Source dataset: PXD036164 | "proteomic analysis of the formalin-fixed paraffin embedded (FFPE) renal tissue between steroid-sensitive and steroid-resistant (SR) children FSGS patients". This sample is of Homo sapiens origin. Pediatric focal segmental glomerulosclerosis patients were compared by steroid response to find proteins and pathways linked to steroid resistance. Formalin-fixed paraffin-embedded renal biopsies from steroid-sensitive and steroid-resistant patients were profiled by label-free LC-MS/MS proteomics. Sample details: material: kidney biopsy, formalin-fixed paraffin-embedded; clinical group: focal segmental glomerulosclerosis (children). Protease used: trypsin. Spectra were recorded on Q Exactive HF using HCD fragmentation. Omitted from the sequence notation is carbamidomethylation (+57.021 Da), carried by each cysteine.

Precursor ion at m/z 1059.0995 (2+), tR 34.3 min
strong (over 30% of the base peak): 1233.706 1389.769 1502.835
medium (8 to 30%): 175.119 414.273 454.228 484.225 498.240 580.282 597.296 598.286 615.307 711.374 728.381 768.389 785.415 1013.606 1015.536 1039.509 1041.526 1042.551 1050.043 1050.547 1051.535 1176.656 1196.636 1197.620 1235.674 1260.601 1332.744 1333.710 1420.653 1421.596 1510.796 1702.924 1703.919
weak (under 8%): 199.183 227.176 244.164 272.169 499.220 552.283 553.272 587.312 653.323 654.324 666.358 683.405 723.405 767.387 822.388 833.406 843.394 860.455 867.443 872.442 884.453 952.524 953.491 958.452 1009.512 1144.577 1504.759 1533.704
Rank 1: no peptide assigned